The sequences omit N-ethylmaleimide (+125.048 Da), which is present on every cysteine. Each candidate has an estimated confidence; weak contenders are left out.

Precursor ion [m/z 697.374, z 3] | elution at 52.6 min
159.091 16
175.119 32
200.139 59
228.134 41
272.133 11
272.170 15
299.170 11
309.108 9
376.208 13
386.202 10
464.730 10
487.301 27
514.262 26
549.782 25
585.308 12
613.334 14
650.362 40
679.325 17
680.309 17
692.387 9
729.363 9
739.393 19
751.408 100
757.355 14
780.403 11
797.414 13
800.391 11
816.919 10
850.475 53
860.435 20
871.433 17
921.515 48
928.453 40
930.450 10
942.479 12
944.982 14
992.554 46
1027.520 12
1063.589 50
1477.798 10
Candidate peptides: {"NLADKAPSMVAAAVTYSKPR": "99%"}
Modified residues: none | Molecular formula: C91H152N26O28S | Monoisotopic mass: 2089.0990 Da | Explained intensity: 77% | Bond coverage: 14 of 19 | Protein: ATP synthase F(0) complex subunit g, mitochondrial (Atp5mg, Q6PDU7) | Protein's organism: Rattus norvegicus | Observed mass: 2089.100 Da | Residues the ladder does not order: N1-L2, D4-A6, P7-S8, S17-K18
Fragment annotation: 751.41 -> y6; 200.14 -> a2; 850.48 -> y7; 1063.59 -> y10; 921.52 -> y8; 992.55 -> y9; 228.13 -> b2; 650.36 -> y5; 928.45 -> b9; 175.12 -> y1; 487.30 -> y4; 514.26 -> b10++; 549.78 -> b11++; 739.39 -> y14++; 272.17 -> y2; 613.33 -> b6; 376.21 -> y6++; 797.41 -> b8; 585.31 -> b12++; 1027.52 -> b10; 299.17 -> b3; 464.73 -> b9++; 386.20 -> internal ADKA

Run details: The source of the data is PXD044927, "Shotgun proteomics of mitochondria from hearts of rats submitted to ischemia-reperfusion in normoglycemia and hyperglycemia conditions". The origin of the sample is Rattus norvegicus. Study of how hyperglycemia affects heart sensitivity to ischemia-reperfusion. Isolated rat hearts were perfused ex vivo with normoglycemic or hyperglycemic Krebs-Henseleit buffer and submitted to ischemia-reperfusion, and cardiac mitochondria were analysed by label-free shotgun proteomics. Experimental condition: material: cardiac mitochondria; treatment: ex vivo ischemia-reperfusion; medium: hyperglycemic Krebs-Henseleit buffer. Proteolysis was carried out with trypsin. The mass spectrometer used for acquisition was Q Exactive HF.